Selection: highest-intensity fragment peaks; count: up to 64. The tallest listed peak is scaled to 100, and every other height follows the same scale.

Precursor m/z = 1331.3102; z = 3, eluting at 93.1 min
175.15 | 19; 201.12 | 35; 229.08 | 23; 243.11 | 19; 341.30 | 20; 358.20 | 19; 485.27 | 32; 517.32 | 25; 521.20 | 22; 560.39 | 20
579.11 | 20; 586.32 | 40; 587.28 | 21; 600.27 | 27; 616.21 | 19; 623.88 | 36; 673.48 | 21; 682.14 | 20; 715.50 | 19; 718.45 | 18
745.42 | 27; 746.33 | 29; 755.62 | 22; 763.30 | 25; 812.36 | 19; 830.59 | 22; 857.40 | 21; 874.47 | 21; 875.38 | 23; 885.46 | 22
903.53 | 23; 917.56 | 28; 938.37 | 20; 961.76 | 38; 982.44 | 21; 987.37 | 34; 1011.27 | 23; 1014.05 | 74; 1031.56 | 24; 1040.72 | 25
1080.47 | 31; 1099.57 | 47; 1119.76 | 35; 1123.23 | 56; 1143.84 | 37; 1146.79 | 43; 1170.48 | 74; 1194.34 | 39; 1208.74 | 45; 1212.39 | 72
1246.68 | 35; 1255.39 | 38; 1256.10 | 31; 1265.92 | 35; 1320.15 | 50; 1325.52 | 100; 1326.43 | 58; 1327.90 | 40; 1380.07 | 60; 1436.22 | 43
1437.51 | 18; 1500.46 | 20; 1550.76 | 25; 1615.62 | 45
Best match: DIENQYETQITQIEHEVSSSGQ(deam)EVQSSAKEVTQLR
Confidence: 75%
Other candidates: n/a
Assigned peaks: 175.15 [y1], 201.12 [a2], 229.08 [b2], 358.20 [b3], 517.32 [y4], 600.27 [b5], 616.21 [y5], 623.88 [y11²⁺], 673.48 [y12²⁺], 745.42 [y6], 746.33 [b6-NH3], 763.30 [b6], 874.47 [y16²⁺ or b7-H2O], 875.38 [b7-NH3], 961.76 [y18²⁺], 1011.27 [y19²⁺], 1031.56 [y9], 1123.23 [b19²⁺], 1143.84 [y21²⁺], 1208.74 [y22²⁺], 1212.39 [y32³⁺], 1246.68 [y11], 1255.39 [y33³⁺], 1325.52 [prec-H2O³⁺], 1380.07 [y25²⁺], 1436.22 [y26²⁺], 1437.51 [b25²⁺], 1500.46 [y27²⁺], 1550.76 [y28²⁺], 1615.62 [y29²⁺]

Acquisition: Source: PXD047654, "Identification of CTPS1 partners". Sample source (organism): Homo sapiens. The proteins were cleaved with trypsin. The spectra come from Orbitrap Fusion, and fragmentation was by HCD. Expect fragment mass errors of up to 0.5 m/z.